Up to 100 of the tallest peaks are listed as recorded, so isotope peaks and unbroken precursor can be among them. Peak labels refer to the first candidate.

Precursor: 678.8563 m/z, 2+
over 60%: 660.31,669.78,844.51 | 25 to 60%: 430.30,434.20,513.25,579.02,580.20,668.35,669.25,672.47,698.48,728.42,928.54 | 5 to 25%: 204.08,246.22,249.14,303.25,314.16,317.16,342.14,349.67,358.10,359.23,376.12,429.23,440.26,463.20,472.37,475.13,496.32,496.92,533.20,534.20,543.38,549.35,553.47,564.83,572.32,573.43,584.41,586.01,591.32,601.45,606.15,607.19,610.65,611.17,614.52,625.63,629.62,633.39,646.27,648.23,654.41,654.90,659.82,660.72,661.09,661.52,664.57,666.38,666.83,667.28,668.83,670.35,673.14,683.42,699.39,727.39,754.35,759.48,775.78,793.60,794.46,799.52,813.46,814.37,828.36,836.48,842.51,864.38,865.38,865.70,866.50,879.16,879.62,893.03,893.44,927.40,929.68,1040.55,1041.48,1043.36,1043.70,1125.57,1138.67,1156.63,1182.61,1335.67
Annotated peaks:
246.22: y2
314.16: b3
317.16: y3
429.23: b4
430.30: y4
543.38: y5
579.02: y11^2+
614.52: y6
669.78: precursor-H2O^2+
728.42: y7
799.52: y8
927.40: b9
928.54: y9
929.68: y9 isotope
1040.55: b10
1041.48: b10 isotope
1043.70: y10
1138.67: y11-H2O
1156.63: y11
1182.61: b12
Candidates, best first:
#1 AELDEANALLAAR, 0.99
PTMs: none; Calculated monoisotopic mass: 1355.7045 Da; Matched intensity: 25%; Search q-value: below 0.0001; Protein match: Uncharacterized protein (AB1Y20_020173, A0AB34JWN3); Position in protein: 190-202; Neutral mass: 1355.698 Da

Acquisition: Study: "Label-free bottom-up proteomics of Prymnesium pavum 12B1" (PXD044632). Sample: Prymnesium parvum. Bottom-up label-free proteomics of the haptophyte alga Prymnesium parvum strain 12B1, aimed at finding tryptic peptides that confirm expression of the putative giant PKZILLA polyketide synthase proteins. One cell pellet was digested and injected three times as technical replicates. Experimental condition: strain: 12B1; material: lyophilized cell pellet; extract: tryptic peptides (urea/SDS lysate). Digest: trypsin. Instrument and fragmentation method: Orbitrap Fusion, CID. MS2 resolution: low (0.5 m/z tolerance).